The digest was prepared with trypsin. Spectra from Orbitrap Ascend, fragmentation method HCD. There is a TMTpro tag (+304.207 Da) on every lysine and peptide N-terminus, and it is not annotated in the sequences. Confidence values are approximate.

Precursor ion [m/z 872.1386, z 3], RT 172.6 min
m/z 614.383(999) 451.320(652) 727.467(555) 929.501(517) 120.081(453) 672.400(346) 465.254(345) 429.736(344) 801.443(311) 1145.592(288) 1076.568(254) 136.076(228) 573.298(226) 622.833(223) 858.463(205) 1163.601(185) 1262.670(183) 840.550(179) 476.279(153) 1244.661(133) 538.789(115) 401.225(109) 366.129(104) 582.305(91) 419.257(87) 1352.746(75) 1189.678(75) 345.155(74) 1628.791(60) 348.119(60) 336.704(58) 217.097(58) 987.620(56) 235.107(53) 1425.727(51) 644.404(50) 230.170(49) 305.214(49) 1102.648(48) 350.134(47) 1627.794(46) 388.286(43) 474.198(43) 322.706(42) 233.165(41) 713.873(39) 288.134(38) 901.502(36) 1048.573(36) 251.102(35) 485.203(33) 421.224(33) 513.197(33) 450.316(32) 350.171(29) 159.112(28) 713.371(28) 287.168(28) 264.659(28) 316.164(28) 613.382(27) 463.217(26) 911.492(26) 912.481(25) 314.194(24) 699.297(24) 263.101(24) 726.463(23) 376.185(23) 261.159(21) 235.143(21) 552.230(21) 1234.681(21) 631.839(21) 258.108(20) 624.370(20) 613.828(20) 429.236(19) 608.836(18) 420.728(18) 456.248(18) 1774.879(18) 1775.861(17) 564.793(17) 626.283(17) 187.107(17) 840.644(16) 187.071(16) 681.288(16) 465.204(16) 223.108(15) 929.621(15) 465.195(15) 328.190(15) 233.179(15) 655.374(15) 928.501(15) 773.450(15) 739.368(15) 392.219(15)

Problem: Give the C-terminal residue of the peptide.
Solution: K, that is, lysine.

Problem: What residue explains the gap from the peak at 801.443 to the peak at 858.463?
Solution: Subtraction gives 57.020, which matches the residue mass of glycine (G) (57.021).

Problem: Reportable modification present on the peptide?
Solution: Modifications to report: none.

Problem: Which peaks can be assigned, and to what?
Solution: 120.08 Imm-F, 136.08 Imm-Y, 159.11 internal-SV-CO, 187.07 internal-EG, 187.11 internal-SV, 217.10 internal-FS-H2O, 223.11 internal-YS-CO, 233.17 internal-FL-CO, 235.11 internal-FS, 251.10 internal-YS, 258.11 internal-EGA, 261.16 internal-FL, 263.10 internal-DF, 305.21 whole tag, 348.12 internal-YSD-H2O, 350.13 internal-SDF, 350.17 internal-SVY, 366.13 internal-YSD, 376.19 internal-DFL, 419.26 b1+, 451.32 y1+, 463.22 internal-SDFL, 465.20 internal-VYSD, 476.28 b2+, 513.20 internal-YSDF, 614.38 y2+, 644.40 a4+, 655.37 b4-NH3+, 672.40 b4+, 727.47 y3+, 773.45 a5+, 801.44 b5+, 840.55 y4+, 858.46 b6+, 901.50 a7+, 911.49 b7-H2O+, 912.48 b7-NH3+, 929.50 b7+, 987.62 y5+, 1048.57 a8+, 1076.57 b8+, 1102.65 y6+, 1145.59 b9-H2O+, 1163.60 b9+, 1189.68 y7+, 1234.68 a10+, 1244.66 b10-H2O+, 1262.67 b10+, 1352.75 y8+, 1425.73 b11+, 1627.79 b13+, 1628.79 b13+ isotope

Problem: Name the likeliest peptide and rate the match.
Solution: NGPVEGAFSVYSDFLLYK
Estimated confidence: firm, 99%

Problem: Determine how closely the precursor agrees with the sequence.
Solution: The error is -1.4 ppm, given a calculated m/z of 872.1398.